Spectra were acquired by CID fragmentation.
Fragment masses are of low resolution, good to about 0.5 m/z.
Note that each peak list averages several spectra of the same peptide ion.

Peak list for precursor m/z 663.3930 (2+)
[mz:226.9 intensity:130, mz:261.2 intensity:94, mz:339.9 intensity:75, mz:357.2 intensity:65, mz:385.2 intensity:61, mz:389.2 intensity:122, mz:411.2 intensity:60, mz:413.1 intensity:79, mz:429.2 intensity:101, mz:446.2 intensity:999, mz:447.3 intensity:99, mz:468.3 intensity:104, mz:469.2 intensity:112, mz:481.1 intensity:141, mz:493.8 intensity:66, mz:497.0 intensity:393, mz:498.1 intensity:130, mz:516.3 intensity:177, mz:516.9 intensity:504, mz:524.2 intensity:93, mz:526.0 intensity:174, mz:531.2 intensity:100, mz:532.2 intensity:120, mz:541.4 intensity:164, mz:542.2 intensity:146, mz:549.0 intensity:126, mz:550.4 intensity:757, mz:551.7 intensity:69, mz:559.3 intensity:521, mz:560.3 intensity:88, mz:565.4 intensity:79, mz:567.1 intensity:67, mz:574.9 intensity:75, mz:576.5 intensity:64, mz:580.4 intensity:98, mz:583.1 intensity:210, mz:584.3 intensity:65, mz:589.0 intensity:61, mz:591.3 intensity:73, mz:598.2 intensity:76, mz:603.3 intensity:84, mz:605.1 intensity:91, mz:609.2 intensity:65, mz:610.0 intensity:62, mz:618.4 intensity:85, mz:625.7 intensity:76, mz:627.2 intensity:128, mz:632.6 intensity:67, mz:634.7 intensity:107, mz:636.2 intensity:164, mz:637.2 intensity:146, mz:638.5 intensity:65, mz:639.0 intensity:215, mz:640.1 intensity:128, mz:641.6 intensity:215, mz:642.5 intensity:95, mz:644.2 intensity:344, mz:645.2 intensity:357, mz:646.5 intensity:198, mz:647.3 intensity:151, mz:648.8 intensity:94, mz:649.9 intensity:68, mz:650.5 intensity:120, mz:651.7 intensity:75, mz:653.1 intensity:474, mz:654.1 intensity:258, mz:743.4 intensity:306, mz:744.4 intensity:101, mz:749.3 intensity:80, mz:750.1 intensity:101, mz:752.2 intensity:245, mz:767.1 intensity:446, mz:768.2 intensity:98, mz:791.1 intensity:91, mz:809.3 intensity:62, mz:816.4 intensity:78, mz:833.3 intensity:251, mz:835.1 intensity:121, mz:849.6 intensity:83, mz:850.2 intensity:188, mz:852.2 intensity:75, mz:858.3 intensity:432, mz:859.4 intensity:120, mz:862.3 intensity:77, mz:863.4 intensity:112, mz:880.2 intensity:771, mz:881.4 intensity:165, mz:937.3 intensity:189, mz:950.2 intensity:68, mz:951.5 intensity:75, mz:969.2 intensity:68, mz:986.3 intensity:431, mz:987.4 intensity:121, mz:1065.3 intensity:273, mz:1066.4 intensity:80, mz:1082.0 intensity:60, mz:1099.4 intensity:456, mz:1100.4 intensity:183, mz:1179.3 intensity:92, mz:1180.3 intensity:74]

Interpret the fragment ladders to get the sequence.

A neutral mass of 1324.771 Da follows from the precursor at m/z 663.3930 with charge 2+.

We read the y series from the C-terminus, starting from water plus a proton (19.018):
y 389.2: +370.2 = a gap, left open
y 446.2: +57.0 = G
y 559.3: +113.1 = L/I
y 743.4: +184.1 = a gap that could be A + L/I, or P + S
y 858.3: +114.9 = D
y 986.3: +128.0 = K/Q
y 1099.4: +113.1 = L/I
Gap between the last y ion and the whole peptide (MH+): 226.4 = a gap that could be E + P, or L/I + L/I

b ions, from the N-terminus, starting at a proton (1.007):
b2 226.9: +225.9 = a gap that could be E + P, or L/I + L/I
b3 339.9: +113.0 = L/I
b4 468.3: +128.4 = K/Q
b5 583.1: +114.8 = D
b7 767.1: +184.0 = a gap that could be A + L/I, or P + S
b8 880.2: +113.1 = L/I
b9 937.3: +57.1 = G
b10 1065.3: +128.0 = K/Q
b11 1179.3: +114.0 = N
Final b -> MH+ less water: 128.5 = K/Q

These steps get as far as <gap 225.9>L(K/Q)D<gap 184.0>LG(K/Q)N(K/Q), leaving the gaps open. Leu and Ile weigh the same, so both are written L.

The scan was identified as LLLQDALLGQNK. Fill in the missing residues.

The gap of 225.9 is LL, calculated 226.168.
The gap of 184.0 is AL, calculated 184.121.
Whole peptide: calculated 1324.771 Da, measured 1324.771.

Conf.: 99%
Ion assignments: 226.9 -> b2; 339.9 -> b3; 389.2 -> y3; 446.2 -> y4; 447.3 -> y4 13C; 468.3 -> b4; 493.8 -> y9(2+); 550.4 -> y10(2+); 559.3 -> y5; 560.3 -> y5 13C; 583.1 -> b5; 636.2 -> b6-18; 743.4 -> y7; 744.4 -> y7 13C; 749.3 -> b7-18; 767.1 -> b7; 768.2 -> b7 13C; 858.3 -> y8; 859.4 -> y8 13C; 862.3 -> b8-18; 863.4 -> b8-17; 880.2 -> b8; 937.3 -> b9; 969.2 -> y9-17; 986.3 -> y9; 987.4 -> y9 13C; 1065.3 -> b10; 1066.4 -> b10 13C; 1099.4 -> y10; 1100.4 -> y10 13C; 1179.3 -> b11; 1180.3 -> b11 13C